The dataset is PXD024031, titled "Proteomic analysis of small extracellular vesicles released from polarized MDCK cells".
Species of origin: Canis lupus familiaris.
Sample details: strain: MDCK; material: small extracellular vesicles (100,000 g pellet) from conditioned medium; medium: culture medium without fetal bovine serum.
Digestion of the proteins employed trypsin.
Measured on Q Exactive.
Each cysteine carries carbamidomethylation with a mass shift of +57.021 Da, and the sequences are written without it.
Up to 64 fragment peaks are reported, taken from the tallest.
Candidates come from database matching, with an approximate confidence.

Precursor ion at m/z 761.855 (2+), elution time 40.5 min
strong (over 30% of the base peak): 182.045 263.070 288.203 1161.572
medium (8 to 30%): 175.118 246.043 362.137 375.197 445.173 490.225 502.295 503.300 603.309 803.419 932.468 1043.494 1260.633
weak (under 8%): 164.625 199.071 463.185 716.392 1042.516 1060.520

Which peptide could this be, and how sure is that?
1. DM[+15.9949]VTQESLLDGGNK (almost certain)

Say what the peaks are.
b2-CH4SO: 199.071
b2: 263.070
b3: 362.137
y4: 375.197
b4-H2O: 445.173
b4: 463.185
y5: 490.225
y6: 603.309
y7: 716.392
y8: 803.419
y9: 932.468
y10-H2O: 1042.516
y10-NH3: 1043.494
y10: 1060.520
y11: 1161.572
y12: 1260.633

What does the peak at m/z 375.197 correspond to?
Ion: y4. m/z: 375.197. Corresponds to the last 4 residues (GGNK), charge 1+.

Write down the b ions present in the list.
b2, b3 and b4.

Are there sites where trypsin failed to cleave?
Missed sites: 0.